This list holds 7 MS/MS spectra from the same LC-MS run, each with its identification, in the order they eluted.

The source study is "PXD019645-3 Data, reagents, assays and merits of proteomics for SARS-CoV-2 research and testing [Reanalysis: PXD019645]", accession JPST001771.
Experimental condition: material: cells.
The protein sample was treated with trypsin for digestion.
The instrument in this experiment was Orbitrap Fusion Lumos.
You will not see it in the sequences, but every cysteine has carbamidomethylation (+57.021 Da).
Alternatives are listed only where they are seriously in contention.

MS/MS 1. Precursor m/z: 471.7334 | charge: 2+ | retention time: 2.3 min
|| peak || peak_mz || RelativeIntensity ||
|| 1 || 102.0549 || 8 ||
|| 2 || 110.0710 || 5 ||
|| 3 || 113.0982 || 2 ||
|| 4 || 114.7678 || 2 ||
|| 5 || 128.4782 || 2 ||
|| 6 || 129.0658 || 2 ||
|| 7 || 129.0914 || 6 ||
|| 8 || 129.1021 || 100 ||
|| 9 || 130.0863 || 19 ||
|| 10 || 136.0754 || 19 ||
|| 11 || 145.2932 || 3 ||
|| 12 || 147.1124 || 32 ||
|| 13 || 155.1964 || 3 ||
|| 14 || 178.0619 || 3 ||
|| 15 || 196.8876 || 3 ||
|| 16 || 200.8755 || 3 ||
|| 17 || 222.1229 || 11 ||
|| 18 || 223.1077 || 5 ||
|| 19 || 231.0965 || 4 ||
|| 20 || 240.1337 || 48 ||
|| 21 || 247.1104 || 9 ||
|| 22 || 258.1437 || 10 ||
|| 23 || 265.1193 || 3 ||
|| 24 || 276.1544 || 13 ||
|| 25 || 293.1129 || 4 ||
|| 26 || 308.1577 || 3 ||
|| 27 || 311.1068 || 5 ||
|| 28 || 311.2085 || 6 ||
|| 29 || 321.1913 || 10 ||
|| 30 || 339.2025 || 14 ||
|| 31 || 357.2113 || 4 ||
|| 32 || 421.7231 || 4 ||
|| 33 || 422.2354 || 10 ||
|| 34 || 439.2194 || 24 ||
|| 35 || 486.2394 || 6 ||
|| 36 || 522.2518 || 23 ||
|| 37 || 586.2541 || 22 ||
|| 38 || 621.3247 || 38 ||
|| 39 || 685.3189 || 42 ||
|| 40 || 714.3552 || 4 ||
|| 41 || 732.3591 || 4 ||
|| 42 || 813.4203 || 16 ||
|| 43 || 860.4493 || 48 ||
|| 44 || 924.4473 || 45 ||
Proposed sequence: EKVM[Oxidation]YEK
Reliability: 0.99
Identified fragments: y1 (147.1124); y2 (276.1544); y3 (439.2194); y4 (586.2541); y5 (685.3189); y6 (813.4203); b2 (258.1437); b3 (357.2113); y1-H2O (129.1021); y1-NH3 (130.0863); y4-CH4SO (522.2518); y5-CH4SO (621.3247); b2-H2O (240.1337); b3-H2O (339.2025); b4-H2O (486.2394); b6-CH4SO (732.3591); a1 (102.0549); int. VM[Oxidation] (247.1104); int. YE-CO (265.1193); int. YE (293.1129); int. M[Oxidation]Y (311.1068); immonium Y (136.0754)

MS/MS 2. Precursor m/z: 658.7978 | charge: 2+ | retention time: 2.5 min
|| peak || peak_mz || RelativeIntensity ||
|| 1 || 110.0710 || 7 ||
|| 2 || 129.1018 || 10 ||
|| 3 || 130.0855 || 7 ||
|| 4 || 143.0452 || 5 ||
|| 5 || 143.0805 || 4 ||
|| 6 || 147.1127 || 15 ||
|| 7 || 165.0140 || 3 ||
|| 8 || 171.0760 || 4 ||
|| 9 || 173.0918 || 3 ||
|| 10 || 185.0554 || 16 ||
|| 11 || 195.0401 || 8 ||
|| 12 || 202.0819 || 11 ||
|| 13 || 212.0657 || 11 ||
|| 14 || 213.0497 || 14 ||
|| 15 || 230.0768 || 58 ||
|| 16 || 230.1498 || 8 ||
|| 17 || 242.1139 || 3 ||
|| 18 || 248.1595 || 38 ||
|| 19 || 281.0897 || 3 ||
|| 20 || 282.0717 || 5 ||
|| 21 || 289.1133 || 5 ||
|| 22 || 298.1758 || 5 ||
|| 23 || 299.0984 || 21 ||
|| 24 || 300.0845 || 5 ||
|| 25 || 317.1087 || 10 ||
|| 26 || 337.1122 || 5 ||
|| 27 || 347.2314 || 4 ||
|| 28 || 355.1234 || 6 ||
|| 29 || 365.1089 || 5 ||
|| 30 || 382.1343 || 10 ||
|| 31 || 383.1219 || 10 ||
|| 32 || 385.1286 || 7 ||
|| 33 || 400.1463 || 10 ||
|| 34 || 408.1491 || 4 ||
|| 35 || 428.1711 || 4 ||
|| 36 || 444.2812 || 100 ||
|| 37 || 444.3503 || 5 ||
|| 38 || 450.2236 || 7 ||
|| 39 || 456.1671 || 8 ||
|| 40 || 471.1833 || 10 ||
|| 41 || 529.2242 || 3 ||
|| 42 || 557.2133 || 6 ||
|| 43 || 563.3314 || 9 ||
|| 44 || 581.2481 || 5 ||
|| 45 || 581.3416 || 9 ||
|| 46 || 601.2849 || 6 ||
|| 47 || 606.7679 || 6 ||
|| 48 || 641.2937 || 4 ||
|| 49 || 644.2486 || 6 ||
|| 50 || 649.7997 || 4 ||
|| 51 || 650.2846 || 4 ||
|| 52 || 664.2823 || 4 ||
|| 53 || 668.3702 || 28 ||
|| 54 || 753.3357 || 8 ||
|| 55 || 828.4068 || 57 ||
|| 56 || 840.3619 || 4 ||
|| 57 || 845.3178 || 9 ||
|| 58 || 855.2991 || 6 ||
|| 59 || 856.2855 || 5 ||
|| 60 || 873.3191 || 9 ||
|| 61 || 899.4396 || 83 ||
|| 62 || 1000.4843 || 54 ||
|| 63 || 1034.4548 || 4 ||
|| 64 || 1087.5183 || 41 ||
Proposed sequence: DNSTACSHPVTK
Reliability: 0.99
Identified fragments: y1 (147.1127); y2 (248.1595); y3 (347.2314); y4 (444.2812); y5 (581.3416); y6 (668.3702); y7 (828.4068); y8 (899.4396); y8^2 (450.2236); y9 (1000.4843); y10 (1087.5183); y11^2 (601.2849); b2 (230.0768); b3 (317.1087); b8 (873.3191); y1-H2O (129.1018); y1-NH3 (130.0855); y2-H2O (230.1498); y5-H2O (563.3314); b2-H2O (212.0657); b2-NH3 (213.0497); b3-H2O (299.0984); b3-NH3 (300.0845); b4-H2O (400.1463); b5-H2O (471.1833); b8-H2O (855.2991); b8-NH3 (856.2855); a2 (202.0819); a3 (289.1133); a8 (845.3178); prec-NH3^2 (650.2846); int. TA (173.0918); int. PVT (298.1758); int. CSH (385.1286); int. ACSH (456.1671); immonium H (110.0710)

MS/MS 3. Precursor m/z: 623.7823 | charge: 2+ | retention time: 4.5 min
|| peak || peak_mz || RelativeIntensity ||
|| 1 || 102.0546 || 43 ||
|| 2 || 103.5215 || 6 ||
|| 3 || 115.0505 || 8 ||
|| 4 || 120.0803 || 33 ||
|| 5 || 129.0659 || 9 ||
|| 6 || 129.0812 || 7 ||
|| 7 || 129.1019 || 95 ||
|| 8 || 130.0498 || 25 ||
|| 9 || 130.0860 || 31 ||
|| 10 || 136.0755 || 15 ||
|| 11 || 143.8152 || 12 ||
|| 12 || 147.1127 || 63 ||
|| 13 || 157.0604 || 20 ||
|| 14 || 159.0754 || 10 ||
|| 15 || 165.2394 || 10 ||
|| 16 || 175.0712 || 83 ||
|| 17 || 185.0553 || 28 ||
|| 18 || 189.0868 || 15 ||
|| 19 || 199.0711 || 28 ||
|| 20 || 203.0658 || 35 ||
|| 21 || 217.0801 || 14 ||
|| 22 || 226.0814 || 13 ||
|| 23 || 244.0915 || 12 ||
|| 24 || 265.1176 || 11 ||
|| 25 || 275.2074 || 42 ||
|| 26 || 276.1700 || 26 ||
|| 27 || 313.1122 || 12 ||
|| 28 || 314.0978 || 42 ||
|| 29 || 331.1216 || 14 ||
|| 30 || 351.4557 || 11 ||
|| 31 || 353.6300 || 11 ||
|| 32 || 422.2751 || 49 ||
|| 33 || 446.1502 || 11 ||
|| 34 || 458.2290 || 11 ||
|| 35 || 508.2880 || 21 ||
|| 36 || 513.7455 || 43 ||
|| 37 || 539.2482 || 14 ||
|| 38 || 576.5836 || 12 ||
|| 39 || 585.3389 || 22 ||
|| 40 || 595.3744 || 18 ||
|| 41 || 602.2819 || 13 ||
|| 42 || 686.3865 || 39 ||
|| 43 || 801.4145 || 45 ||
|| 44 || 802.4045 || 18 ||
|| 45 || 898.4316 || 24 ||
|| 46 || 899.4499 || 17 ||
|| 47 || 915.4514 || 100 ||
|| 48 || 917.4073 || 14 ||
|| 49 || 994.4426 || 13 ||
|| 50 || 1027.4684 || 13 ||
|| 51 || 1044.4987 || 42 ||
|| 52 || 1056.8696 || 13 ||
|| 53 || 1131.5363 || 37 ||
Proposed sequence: DSENDTYFKK
Reliability: 0.99
Identified fragments: y1 (147.1127); y2 (275.2074); y3 (422.2751); y4 (585.3389); y5 (686.3865); y6 (801.4145); y7 (915.4514); y7^2 (458.2290); y8 (1044.4987); y9 (1131.5363); b2 (203.0658); b4 (446.1502); y1-H2O (129.1019); y1-NH3 (130.0860); y7-NH3 (898.4316); y8-NH3 (1027.4684); y8-H2O^2 (513.7455); b2-H2O (185.0553); b3-H2O (314.0978); a2 (175.0712); int. SE-CO (189.0868); int. SE-H2O (199.0711); int. SE (217.0801); int. EN-H2O (226.0814); int. EN (244.0915); int. TY (265.1176); int. FK (276.1700); int. SEN-H2O (313.1122); int. SEN (331.1216); immonium E (102.0546); immonium F (120.0803); immonium Y (136.0755)

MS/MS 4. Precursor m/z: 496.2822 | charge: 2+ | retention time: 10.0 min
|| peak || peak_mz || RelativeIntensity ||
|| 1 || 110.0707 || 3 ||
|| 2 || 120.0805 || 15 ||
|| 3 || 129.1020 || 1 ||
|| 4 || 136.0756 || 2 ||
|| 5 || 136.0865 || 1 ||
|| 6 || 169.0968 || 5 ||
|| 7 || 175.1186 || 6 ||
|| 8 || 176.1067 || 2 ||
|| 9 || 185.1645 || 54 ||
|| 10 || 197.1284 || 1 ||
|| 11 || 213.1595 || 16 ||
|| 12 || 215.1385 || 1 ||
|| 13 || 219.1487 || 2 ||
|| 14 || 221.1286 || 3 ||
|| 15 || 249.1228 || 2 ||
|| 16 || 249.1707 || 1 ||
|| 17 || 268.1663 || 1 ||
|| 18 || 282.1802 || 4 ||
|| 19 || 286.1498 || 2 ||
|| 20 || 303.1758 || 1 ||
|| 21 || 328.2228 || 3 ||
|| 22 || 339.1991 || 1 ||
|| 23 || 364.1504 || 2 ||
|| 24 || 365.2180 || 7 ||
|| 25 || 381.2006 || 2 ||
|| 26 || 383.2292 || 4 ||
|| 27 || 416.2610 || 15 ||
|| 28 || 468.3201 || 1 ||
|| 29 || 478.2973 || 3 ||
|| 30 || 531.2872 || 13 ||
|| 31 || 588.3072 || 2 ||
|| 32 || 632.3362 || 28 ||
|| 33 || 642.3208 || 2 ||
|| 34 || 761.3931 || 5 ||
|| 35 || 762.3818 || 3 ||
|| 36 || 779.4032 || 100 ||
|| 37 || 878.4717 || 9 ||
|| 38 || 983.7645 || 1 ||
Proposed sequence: LVFTDLQR
Reliability: 0.99
Identified fragments: y1 (175.1186); y2 (303.1758); y3 (416.2610); y4 (531.2872); y5 (632.3362); y6 (779.4032); y7 (878.4717); b2 (213.1595); y2-NH3 (286.1498); y6-H2O (761.3931); y6-NH3 (762.3818); y6-H2O^2 (381.2006); a2 (185.1645); int. FT-CO (221.1286); int. FT (249.1228); int. FTD (364.1504); immonium F (120.0805)

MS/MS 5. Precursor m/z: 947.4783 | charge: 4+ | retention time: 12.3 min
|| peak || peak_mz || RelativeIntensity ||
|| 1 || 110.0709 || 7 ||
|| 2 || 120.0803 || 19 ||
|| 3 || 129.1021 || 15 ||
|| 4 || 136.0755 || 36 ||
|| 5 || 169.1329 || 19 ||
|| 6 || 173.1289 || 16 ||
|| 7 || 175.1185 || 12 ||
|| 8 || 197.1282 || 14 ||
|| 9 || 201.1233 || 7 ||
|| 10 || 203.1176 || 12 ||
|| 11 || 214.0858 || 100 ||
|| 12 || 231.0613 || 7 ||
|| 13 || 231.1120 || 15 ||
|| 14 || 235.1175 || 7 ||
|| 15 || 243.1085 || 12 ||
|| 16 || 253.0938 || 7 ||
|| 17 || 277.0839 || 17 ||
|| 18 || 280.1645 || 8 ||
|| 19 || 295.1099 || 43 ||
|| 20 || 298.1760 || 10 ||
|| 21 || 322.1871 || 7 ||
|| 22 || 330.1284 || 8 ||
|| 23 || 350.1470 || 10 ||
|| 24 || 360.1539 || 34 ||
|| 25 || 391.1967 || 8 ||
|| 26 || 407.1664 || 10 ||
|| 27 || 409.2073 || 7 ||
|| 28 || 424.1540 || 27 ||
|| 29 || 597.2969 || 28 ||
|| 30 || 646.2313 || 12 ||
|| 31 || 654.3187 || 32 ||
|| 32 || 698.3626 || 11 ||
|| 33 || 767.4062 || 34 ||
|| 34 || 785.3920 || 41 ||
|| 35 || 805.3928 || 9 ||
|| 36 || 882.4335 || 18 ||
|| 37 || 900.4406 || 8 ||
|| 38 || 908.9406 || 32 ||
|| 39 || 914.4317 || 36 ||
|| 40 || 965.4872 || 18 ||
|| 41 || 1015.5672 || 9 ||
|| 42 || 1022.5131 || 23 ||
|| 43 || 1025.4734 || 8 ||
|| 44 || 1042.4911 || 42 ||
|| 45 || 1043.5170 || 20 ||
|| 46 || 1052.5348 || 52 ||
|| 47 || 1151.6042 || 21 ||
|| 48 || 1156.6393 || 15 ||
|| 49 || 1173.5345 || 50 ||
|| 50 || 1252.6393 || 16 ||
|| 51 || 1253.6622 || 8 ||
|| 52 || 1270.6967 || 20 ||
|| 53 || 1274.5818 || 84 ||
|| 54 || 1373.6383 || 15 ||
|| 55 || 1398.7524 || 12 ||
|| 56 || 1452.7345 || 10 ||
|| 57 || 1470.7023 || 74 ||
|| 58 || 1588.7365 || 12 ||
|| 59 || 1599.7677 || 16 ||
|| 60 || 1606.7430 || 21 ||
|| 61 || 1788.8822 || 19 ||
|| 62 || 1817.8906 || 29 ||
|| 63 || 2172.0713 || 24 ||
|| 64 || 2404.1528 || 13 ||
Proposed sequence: DDVDNSKPGPSRPGPSPLINQYSLTVGLDLGPHDTK
Reliability: 0.90
Identified fragments: y5 (597.2969); y6 (654.3187); y7 (767.4062); y8 (882.4335); y10 (1052.5348); y11 (1151.6042); y12 (1252.6393); b2 (231.0613); b3 (330.1284); b6 (646.2313); b16 (1606.7430); b18^2 (908.9406); b19^2 (965.4872); b20^2 (1022.5131); b21 (2172.0713); y1-H2O (129.1021); b16-H2O (1588.7365); b18-NH3^2 (900.4406); b23-H2O (2404.1528); int. SPL-H2O (280.1645); int. SPL (298.1760); int. PHD (350.1470); int. GPHD (407.1664); immonium H (110.0709); immonium Y (136.0755)

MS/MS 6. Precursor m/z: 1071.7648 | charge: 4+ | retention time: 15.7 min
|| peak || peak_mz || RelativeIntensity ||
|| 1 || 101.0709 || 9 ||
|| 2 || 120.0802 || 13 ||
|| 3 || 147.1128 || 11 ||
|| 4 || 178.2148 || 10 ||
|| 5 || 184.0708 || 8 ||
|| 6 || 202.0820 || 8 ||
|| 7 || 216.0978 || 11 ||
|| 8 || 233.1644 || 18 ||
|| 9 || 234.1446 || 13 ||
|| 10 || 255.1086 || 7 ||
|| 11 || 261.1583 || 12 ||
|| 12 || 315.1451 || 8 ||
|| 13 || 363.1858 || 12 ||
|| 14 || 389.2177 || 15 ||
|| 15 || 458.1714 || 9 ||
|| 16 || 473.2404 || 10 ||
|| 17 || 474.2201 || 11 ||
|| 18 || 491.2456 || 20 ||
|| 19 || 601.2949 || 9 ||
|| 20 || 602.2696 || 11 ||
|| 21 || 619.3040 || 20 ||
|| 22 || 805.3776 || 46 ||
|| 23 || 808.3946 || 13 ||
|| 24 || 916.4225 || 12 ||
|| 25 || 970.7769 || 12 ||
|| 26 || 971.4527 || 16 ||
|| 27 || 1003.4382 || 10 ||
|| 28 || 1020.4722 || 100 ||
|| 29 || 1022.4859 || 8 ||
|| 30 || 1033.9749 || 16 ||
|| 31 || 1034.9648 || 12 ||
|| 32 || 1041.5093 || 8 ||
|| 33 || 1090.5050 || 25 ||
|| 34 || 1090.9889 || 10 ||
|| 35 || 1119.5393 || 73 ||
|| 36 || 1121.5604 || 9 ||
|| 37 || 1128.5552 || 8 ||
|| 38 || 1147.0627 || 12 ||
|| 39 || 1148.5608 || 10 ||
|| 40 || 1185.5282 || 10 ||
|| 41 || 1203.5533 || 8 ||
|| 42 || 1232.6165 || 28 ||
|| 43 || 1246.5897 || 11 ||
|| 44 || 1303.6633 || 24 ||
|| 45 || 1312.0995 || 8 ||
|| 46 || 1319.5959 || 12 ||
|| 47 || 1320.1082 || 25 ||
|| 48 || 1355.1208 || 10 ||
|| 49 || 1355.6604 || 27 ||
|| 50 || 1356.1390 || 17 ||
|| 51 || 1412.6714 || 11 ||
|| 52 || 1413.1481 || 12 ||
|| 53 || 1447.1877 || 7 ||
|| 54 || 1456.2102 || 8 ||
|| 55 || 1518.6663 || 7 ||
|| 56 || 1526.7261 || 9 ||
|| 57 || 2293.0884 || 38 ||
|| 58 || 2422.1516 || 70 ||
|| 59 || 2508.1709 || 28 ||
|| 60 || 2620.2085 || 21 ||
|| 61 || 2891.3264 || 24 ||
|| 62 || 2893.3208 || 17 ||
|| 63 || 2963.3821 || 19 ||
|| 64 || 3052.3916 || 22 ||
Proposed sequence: FLQLCLEHSLADCNDIHLLESEANSAAIVSQWQQESK
Reliability: 0.99
Identified fragments: y1 (147.1128); y2 (234.1446); y3 (363.1858); y4 (491.2456); y5 (619.3040); y6 (805.3776); y8 (1020.4722); y9 (1119.5393); y10 (1232.6165); y11 (1303.6633); b2 (261.1583); b3 (389.2177); b8 (1041.5093); b9 (1128.5552); b17^2 (1033.9749); b18^2 (1090.5050); b19 (2293.0884); b19^2 (1147.0627); b20 (2422.1516); b22^2 (1319.5959); b23^2 (1355.1208); b25^3 (970.7769); b27 (3052.3916); b27^2 (1526.7261); y4-H2O (473.2404); y4-NH3 (474.2201); y5-H2O (601.2949); y5-NH3 (602.2696); y7-NH3 (916.4225); y8-NH3 (1003.4382); b21-NH3^2 (1246.5897); b22-H2O (2620.2085); b25-NH3 (2893.3208); b25-NH3^2 (1447.1877); b26-H2O (2963.3821); a2 (233.1644); int. NS-H2O (184.0708); int. NS (202.0820); int. SQ (216.0978); int. QW (315.1451); immonium Q (101.0709); immonium F (120.0802); b22^2 M+1 (1320.1082)

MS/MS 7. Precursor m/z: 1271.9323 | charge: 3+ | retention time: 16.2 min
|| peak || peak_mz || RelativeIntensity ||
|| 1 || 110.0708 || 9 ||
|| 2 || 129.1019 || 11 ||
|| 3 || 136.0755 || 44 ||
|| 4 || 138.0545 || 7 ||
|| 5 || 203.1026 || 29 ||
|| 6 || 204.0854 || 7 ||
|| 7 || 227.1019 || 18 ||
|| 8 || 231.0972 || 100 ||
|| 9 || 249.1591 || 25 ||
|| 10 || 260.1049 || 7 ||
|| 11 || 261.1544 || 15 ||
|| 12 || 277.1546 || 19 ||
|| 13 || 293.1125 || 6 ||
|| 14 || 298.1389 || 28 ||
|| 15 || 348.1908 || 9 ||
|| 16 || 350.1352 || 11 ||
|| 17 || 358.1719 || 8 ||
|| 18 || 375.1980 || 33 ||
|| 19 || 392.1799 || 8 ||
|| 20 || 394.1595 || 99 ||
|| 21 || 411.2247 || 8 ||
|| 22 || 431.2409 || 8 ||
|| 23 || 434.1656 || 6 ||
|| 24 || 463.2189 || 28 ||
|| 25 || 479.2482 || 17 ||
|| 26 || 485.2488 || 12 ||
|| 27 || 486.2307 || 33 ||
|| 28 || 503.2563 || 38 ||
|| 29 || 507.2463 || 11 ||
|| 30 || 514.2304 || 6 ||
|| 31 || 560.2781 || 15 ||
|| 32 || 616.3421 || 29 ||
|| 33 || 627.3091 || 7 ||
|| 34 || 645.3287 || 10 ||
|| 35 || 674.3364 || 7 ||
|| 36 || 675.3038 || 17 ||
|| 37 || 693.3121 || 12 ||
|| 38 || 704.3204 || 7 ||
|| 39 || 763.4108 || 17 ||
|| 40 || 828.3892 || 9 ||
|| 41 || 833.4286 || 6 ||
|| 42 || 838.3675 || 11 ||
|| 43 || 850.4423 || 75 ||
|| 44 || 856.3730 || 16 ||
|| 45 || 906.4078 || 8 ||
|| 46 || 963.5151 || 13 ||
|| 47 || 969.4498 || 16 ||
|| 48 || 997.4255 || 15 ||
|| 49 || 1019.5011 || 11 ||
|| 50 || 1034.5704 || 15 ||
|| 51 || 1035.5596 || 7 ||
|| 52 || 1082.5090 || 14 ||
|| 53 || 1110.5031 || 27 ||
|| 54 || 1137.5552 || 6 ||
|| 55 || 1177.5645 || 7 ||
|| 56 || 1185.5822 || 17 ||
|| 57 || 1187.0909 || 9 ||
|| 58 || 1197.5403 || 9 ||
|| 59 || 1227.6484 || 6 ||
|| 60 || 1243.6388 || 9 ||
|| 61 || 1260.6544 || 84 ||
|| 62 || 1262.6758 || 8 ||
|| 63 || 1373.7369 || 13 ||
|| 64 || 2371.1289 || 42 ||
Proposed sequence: TEYIADYLMQESPPHVENYCLPEAISFIQNNK
Reliability: 0.99
Identified fragments: y2 (261.1544); y3 (375.1980); y4 (503.2563); y5 (616.3421); y6 (763.4108); y7 (850.4423); y8 (963.5151); y9 (1034.5704); y11 (1260.6544); y12 (1373.7369); y20^2 (1185.5822); b2 (231.0972); b3 (394.1595); b4 (507.2463); b6 (693.3121); b7 (856.3730); b8 (969.4498); y1-H2O (129.1019); y3-NH3 (358.1719); y4-H2O (485.2488); y4-NH3 (486.2307); y11-NH3 (1243.6388); b5-H2O (560.2781); b6-H2O (675.3038); b7-H2O (838.3675); a2 (203.1026); a4 (479.2482); int. PE (227.1019); int. YI-CO (249.1591); int. MQ (260.1049); int. YI (277.1546); int. EY (293.1125); int. PEA (298.1389); int. YIA (348.1908); int. ADY (350.1352); int. DYL (392.1799); int. LPEA (411.2247); int. PPHV (431.2409); int. YIAD (463.2189); immonium H (110.0708); immonium Y (136.0755)